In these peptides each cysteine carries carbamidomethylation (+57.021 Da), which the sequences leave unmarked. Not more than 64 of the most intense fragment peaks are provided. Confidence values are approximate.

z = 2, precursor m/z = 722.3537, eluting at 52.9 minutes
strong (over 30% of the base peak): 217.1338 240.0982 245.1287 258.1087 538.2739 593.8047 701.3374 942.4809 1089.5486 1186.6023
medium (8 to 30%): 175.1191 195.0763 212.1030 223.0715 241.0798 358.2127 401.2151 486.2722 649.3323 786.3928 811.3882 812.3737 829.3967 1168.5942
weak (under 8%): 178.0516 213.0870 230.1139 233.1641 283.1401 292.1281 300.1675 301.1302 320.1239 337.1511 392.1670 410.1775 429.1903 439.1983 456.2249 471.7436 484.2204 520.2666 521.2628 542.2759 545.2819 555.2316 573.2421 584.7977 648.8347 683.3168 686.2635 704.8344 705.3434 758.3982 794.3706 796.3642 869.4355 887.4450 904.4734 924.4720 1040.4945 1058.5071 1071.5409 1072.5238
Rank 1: EQPFLQYHTH(ox)K
Conf.: medium
Precursor neutral mass: 1442.693 Da
Interpreted peaks:
int(PF-CO)	217.1338
a2	230.1139
b2-H2O	240.0982
b2-NH3	241.0798
int(PF)	245.1287
b2	258.1087
y2-NH3	283.1401
int(QY)	292.1281
y2	300.1675
int(YH)	301.1302
b3-H2O	337.1511
int(PFL)	358.2127
int(HTH(ox))	392.1670
y3	401.2151
int(QYH)	429.1903
y7^2+	471.7436
b4-H2O	484.2204
int(QPFL)	486.2722
y4-H2O	520.2666
y4	538.2739
int(LQYH)	542.2759
y8^2+	545.2819
int(YHTH(ox))	555.2316
y9-H2O^2+	584.7977
y9^2+	593.8047
y10-H2O^2+	648.8347
int(PFLQY)	649.3323
y5	701.3374
int(PFLQYH)	786.3928
y6-H2O	811.3882
y6-NH3	812.3737
y6	829.3967
y7-H2O	924.4720
y7	942.4809
y8-H2O	1071.5409
y8-NH3	1072.5238
y8	1089.5486
y9-H2O	1168.5942
y9	1186.6023

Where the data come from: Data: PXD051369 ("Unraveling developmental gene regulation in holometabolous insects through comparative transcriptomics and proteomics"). The analysed material came from Bombyx mori. Proteins were digested with trypsin. Peptides were fragmented with HCD and the spectra were recorded on Orbitrap Exploris 480.